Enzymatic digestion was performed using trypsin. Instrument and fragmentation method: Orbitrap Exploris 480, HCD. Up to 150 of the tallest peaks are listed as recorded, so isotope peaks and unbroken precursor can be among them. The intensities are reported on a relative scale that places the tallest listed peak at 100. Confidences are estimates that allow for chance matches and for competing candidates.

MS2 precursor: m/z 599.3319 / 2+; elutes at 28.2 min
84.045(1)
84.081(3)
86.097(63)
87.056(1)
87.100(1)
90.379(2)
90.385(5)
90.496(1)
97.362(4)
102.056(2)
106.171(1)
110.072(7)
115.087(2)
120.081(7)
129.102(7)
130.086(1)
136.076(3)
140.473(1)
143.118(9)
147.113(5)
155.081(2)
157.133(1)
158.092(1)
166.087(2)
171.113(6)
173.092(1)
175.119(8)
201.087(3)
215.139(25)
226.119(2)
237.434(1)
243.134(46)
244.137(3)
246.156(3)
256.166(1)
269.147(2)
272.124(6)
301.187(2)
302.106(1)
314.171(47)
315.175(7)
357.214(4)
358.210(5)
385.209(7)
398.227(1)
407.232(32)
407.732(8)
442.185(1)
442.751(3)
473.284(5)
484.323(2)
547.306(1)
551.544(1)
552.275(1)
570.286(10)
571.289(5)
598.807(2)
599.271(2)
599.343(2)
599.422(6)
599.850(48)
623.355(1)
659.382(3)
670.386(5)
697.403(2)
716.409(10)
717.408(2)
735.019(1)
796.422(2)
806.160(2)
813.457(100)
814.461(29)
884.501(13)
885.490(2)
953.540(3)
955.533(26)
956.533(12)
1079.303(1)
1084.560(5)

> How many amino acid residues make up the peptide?
Residue count: 12.

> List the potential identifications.
* IEAAPGSVAQVR (confidence 0.99)

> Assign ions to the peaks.
m/z 84.045: Imm-E-H2O
m/z 86.097: Imm-L/I
m/z 87.100: Imm-L/I 13C
m/z 102.056: Imm-E
m/z 143.118: int VA-CO
m/z 155.081: int PG
m/z 158.092: y1-NH3
m/z 171.113: int VA
m/z 173.092: int EA-CO
m/z 175.119: y1
m/z 201.087: int EA
m/z 215.139: a2
m/z 226.119: int APG
m/z 243.134: b2
m/z 244.137: b2 13C
m/z 272.124: int EAA
m/z 314.171: b3
m/z 315.175: b3 13C
m/z 357.214: a4
m/z 385.209: b4
m/z 398.227: y8-H2O++
m/z 407.232: y8++
m/z 407.732: y8++ 13C
m/z 442.751: y9++
m/z 473.284: y4
m/z 659.382: y6
m/z 716.409: y7
m/z 717.408: y7 13C
m/z 796.422: b9
m/z 813.457: y8
m/z 814.461: y8 13C
m/z 884.501: y9
m/z 955.533: y10
m/z 956.533: y10 13C

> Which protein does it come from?
DNA repair protein RadA (radA, A1B913), residues 181 to 192.